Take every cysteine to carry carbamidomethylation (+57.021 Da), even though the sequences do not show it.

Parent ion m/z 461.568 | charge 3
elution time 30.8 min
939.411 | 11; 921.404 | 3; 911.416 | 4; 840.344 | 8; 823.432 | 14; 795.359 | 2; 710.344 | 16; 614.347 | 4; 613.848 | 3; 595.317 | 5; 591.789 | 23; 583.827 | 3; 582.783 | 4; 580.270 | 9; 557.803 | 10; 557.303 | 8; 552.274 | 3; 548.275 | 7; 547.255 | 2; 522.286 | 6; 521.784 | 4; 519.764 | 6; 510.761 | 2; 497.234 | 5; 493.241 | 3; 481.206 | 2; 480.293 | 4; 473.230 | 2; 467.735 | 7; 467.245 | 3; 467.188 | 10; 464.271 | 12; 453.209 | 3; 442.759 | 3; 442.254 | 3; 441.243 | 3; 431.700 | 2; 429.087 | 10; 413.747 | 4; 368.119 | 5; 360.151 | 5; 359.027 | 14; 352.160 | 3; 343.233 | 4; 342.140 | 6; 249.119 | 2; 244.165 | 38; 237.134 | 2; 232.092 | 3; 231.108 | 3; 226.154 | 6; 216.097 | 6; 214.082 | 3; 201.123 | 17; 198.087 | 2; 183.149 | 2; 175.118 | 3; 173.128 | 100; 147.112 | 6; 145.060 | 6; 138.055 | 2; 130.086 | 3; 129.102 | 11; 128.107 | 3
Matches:
#1 SLSGSQIDDHVPK: 99%
Share of listed intensity explained: 66% | Bond coverage: 10 of 12 | From protein: Dihydropyrimidinase-related protein 5 (DPYSL5, Q9BPU6)
Assignments: y1-H2O+ 129.10, y1-NH3+ 130.09, internal-SG 145.06, y1+ 147.11, a2+ 173.13, internal-SQ-H2O 198.09, b2+ 201.12, internal-SGS-H2O 214.08, internal-SQ 216.10, y2-H2O+ 226.15, internal-SGS 232.09, internal-HV 237.13, y2+ 244.17, y3+ 343.23, internal-DHV 352.16, internal-SGSQ 360.15, internal-DDH 368.12, internal-DDHV 467.19, y8-H2O++ 467.25, y8-NH3++ 467.74, y4+ 480.29, internal-IDDH 481.21, y9-H2O++ 510.76, y9++ 519.76, y10++ 548.28, y11-H2O++ 582.78, y11++ 591.79, y5+ 595.32, y6+ 710.34, y7+ 823.43

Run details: Sample from Homo sapiens. Fragmented by HCD.